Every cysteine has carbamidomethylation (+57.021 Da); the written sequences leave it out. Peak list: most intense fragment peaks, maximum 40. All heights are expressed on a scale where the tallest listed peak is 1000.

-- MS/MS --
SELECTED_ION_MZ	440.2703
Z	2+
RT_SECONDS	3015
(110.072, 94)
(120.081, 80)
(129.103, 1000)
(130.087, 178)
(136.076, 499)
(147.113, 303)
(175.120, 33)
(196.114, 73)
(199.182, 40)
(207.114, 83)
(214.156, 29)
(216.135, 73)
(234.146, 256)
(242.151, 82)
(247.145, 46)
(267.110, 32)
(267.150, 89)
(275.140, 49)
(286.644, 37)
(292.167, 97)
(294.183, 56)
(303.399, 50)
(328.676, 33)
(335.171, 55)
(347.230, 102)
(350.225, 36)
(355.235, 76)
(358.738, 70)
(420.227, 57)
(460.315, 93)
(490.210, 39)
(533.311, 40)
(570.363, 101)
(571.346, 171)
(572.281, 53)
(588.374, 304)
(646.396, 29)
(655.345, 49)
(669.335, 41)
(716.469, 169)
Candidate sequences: {"YKQLISK": "secure"}
Modified residues: none | Calculated mass: 878.5226 Da | Error: +4.0 ppm | Matched intensity: 80% | Cleavages seen: 6 of 6 | Neutral mass: 878.526 Da
Peak assignments: 147.113 y1; 234.146 y2; 347.230 y3; 460.315 y4; 588.374 y5; 716.469 y6; 358.738 y6++; 292.167 b2; 420.227 b3; 533.311 b4; 646.396 b5; 129.103 y1-H2O; 130.087 y1-NH3; 216.135 y2-H2O; 570.363 y5-H2O; 571.346 y5-NH3; 350.225 y6-NH3++; 275.140 b2-NH3; 214.156 internal QL-CO; 242.151 internal QL; 355.235 internal QLI; 136.076 Imm-Y

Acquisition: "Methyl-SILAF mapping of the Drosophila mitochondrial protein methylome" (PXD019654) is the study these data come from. This sample is of Drosophila melanogaster origin. Digestion: trypsin. Fragmentation type: HCD.